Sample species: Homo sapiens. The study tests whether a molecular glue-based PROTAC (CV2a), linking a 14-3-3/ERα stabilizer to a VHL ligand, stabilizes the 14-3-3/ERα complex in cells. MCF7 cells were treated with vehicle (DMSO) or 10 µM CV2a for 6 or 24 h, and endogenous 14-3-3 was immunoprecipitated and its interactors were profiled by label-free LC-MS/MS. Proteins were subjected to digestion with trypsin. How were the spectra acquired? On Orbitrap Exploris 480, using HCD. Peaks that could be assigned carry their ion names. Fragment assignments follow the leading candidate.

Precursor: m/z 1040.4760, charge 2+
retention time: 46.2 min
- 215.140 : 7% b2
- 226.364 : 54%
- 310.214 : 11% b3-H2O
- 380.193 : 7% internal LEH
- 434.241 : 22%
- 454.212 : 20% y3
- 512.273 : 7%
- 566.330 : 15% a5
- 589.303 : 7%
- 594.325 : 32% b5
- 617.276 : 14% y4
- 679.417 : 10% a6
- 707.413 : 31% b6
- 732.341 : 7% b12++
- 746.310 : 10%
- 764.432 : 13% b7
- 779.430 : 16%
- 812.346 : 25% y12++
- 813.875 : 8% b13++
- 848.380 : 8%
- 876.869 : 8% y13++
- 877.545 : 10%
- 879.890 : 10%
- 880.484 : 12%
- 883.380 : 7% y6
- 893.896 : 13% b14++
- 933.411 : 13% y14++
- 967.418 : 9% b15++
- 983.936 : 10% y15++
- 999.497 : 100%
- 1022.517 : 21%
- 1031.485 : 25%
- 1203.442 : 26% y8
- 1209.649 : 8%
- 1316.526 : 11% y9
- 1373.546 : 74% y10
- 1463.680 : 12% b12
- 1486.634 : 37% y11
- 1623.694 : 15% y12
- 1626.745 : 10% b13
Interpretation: ITLEHLGIC[Carbamidomethyl]C[Carbamidomethyl]HEYC[Carbamidomethyl]FK (0.99)
Mods: carbamidomethylation on C9, carbamidomethylation on C10 and carbamidomethylation on C14
Chemical formula: C91H138N24O26S3
Theoretical neutral mass: 2078.9376 Da
Error: -0.1 ppm
Protein: Zinc finger protein 185 (ZNF185, O15231)
Organism: Homo sapiens
Residues whose order the peaks leave open: H11-E12